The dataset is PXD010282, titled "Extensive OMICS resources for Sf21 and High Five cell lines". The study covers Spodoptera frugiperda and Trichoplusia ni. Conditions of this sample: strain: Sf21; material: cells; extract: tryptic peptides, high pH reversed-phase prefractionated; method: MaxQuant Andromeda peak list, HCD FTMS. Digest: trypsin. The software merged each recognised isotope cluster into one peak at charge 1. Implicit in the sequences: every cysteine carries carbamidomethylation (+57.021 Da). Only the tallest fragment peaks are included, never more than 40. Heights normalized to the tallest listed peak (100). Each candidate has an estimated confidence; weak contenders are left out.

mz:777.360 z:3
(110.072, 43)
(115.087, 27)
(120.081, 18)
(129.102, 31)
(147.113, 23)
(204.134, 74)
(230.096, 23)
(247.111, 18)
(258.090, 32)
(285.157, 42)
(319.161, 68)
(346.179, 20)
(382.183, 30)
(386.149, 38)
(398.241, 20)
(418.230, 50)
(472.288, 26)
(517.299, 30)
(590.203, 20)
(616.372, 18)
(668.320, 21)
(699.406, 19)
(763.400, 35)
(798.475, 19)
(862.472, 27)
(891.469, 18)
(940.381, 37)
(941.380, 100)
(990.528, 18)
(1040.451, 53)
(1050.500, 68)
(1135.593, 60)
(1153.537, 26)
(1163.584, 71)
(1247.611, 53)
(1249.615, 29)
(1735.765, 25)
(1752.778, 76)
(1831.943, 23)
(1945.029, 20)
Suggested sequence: NHLTAMNWGVEETNGGM[Oxidation]PLSR, probability 55%
Neutral mass: 2329.058 Da
Annotated peaks:
Imm-H: 110.072
y4+: 472.288
b6+: 668.320